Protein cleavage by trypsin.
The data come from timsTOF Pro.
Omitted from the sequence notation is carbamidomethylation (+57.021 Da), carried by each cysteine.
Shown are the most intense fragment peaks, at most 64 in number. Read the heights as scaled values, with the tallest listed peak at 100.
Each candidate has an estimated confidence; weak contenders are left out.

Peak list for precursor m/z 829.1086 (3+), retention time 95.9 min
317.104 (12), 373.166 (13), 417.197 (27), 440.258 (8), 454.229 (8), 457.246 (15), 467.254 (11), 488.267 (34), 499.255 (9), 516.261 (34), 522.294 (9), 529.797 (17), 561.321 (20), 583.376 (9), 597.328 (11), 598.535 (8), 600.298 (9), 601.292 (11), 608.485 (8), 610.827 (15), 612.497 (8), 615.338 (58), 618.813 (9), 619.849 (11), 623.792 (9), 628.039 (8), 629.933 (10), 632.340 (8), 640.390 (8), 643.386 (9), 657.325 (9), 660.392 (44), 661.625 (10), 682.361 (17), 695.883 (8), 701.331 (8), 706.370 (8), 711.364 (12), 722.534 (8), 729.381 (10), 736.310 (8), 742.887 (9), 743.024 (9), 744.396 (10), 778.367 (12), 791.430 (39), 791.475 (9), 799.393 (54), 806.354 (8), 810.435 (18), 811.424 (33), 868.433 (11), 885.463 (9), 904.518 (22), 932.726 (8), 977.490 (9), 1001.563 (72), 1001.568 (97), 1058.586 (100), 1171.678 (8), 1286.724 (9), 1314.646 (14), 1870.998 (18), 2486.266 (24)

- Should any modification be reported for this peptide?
  None to report.

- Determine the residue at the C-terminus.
  K, that is, lysine.

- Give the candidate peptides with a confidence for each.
  SITDVVNVGIGGSDLGPLMVTEALK, probability 99%

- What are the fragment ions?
  b4 (417.20); a5 (488.27); b5 (516.26); y10 2+ (529.80); y5 (561.32); b6-H2O (597.33); b6 (615.34); y6 (660.39); b7-H2O (711.36); b7 (729.38); y15 2+ (744.40); y7 (791.43); b8-H2O (810.44); b8-NH3 (811.42); b9-NH3 (868.43); b9 (885.46); y8 (904.52); y9 (1001.57); y10 (1058.59); y11 (1171.68); y12 (1286.72); b14 (1314.65); y19 (1871.00)

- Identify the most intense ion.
  At m/z 1058.586 the ion is y10, which denotes the last 10 residues (GPLMVTEALK), charge 1+.